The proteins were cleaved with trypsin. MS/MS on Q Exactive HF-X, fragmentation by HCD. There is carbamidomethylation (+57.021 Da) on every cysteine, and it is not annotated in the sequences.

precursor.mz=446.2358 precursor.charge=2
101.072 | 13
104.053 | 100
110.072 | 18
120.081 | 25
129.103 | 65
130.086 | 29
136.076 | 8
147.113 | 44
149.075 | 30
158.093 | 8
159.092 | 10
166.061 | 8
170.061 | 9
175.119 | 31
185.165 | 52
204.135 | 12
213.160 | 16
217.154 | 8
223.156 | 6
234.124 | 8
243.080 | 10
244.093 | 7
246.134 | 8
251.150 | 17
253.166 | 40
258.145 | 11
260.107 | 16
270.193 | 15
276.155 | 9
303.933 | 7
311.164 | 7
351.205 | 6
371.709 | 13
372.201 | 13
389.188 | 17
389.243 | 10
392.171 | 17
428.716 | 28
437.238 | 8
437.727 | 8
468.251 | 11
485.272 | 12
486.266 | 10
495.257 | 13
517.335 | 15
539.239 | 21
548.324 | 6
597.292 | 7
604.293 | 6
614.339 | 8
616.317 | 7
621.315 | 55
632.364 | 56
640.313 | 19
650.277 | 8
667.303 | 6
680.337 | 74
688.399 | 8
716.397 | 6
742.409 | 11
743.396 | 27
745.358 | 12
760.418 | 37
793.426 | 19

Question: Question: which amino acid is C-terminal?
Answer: Residue: lysine (K).

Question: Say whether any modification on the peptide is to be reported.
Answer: The answer is no.

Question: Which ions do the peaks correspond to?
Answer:
m/z 147.113: y1 +K
m/z 276.155: y2 +E
m/z 389.243: y3 +L
m/z 517.335: y4 +K
m/z 632.364: y5 +D
m/z 760.418: y6 +Q
m/z 260.107: b2 +MQ
m/z 616.317: b5 +DKL
m/z 745.358: b6 +E
m/z 129.103: y1-H2O
m/z 130.086: y1-NH3
m/z 258.145: y2-H2O
m/z 742.409: y6-H2O
m/z 743.396: y6-NH3
m/z 371.709: y6-H2O++
m/z 372.201: y6-NH3++
m/z 243.080: b2-NH3
m/z 437.727: parent-NH3++
m/z 485.272: int QDKL
m/z 101.072: imm. Q
m/z 104.053: imm. M

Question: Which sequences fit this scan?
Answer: MQDKLEK
Confidence in the match: confident, 99%